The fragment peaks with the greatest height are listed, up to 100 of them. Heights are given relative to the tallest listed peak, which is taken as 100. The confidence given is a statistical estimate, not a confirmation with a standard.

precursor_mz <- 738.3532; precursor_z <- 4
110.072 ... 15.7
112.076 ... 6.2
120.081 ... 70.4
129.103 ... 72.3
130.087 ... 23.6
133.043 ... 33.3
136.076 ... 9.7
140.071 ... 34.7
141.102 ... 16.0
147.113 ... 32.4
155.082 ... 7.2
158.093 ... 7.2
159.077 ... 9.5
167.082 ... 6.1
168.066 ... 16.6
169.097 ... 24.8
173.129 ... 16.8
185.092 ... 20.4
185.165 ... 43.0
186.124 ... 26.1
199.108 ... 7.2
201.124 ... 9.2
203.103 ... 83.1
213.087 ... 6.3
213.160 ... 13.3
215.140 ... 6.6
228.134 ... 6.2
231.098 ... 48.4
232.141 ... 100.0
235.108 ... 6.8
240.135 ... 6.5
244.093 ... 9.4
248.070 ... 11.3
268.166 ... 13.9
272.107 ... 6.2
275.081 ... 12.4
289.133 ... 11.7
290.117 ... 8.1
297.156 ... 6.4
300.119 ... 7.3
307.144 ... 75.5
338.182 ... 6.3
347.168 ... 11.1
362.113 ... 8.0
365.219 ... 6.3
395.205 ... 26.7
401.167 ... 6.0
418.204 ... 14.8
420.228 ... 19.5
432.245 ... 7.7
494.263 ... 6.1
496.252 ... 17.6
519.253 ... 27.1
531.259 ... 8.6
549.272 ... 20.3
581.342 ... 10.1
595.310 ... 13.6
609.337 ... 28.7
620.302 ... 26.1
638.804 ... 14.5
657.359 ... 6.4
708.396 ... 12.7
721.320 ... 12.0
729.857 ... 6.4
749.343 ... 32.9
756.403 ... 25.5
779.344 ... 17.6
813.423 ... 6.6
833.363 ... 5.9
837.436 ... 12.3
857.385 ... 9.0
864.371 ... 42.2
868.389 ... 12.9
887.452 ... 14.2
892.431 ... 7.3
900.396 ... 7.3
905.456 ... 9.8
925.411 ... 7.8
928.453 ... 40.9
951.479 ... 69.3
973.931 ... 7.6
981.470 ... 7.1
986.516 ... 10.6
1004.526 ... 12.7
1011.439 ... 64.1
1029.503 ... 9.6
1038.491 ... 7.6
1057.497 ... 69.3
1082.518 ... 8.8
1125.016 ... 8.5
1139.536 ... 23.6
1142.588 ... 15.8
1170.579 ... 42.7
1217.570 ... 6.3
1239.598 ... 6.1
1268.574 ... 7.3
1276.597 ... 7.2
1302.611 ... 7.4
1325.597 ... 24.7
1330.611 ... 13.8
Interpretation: TESTVK[Carbamidomethyl]TTVFSC[Carbamidomethyl]NLGEKFDETTADGR
Confidence: leaning
Close rivals: nothing close
Observed mass: 2949.384 Da
Fragment assignments: 120.081 is imm(F), 133.043 is imm(C(cam)), 158.093 is y1-NH3, 203.103 is a2, 213.087 is b2-H2O, 231.098 is b2, 232.141 is y2, 244.093 is int ADG, 300.119 is b3-H2O, 347.168 is y3, 362.113 is int SC[Carbamidomethyl]N, 401.167 is b4-H2O, 418.204 is y4, 519.253 is y5, 620.302 is y6, 749.343 is y7, 864.371 is y8, 887.452 is b8-H2O, 900.396 is y16++, 905.456 is b8, 973.931 is y17++, 986.516 is b9-H2O, 1004.526 is b9, 1011.439 is y9, 1139.536 is y10, 1268.574 is y11, 1302.611 is b23++, 1325.597 is y12

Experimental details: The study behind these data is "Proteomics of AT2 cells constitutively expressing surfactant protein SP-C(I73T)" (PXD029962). This sample is of Mus musculus origin. Proteomic comparison of isolated lung alveolar type 2 cells from postnatal day 21 mice. Mice carry the surfactant protein C I73T knock-in mutation, with or without AT2-specific Emc3 deletion, and are compared with controls. The aim is to see how Emc3 loss changes the proteome altered by the mutation. Experimental condition: strain: C57BL/6J; material: isolated lung alveolar type 2 cells; genotype: Sftpc I73T knock-in (I73T/CreERT). Cleavage enzyme: trypsin. Data were collected with HCD fragmentation on Q Exactive HF.